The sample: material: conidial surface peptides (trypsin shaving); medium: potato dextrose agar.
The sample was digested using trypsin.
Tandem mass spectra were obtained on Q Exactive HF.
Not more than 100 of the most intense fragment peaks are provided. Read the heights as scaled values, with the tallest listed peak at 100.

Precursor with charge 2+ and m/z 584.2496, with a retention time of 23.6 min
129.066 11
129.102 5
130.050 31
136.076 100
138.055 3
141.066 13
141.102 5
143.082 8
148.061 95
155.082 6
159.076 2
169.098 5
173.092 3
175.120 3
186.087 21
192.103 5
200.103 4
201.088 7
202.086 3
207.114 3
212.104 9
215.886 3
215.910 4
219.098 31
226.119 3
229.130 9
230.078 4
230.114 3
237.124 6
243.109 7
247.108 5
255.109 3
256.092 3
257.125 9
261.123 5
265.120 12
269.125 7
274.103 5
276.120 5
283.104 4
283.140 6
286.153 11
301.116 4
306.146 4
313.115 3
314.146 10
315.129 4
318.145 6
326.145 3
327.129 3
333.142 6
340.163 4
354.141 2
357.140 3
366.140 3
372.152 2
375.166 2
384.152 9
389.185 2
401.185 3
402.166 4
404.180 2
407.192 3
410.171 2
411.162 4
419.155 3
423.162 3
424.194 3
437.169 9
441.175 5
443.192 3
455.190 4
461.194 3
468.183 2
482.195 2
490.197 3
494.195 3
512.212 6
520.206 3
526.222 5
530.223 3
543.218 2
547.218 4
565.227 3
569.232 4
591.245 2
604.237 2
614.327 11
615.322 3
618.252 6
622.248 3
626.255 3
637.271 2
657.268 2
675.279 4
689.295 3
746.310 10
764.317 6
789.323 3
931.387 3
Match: AAYTGDGAGAGGAE
Est. probability: 99%
Modified residues: none
Monoisotopic mass: 1166.4840 Da
Precursor error: +0.6 ppm
Bonds covered: 9 of 13
Neutral mass: 1166.485 Da
Peaks accounted for: y1 at 148.061 | y2 at 219.098 | y3 at 276.120 | y4 at 333.142 | y5 at 404.180 | y6 at 461.194 | b2 at 143.082 | b3 at 306.146 | b4 at 407.192 | b9 at 764.317 | y1-H2O at 130.050 | y2-H2O at 201.088 | y4-H2O at 315.129 | y6-H2O at 443.192 | b4-H2O at 389.185 | b7-H2O at 618.252 | b8-H2O at 689.295 | b9-H2O at 746.310 | b12-H2O at 931.387 | int GA at 129.066 | int TG-H2O at 141.066 | int TG at 159.076 | int GAG at 186.087 | int AGA at 200.103 | int GDG at 230.078 | int YT-CO at 237.124 | int GAGG at 243.109 | int YT-H2O at 247.108 | int TGD-H2O at 256.092 | int GAGA at 257.125 | int YT at 265.120 | int TGD at 274.103 | int GDGA at 301.116 | int YTGD at 437.169 | immonium Y at 136.076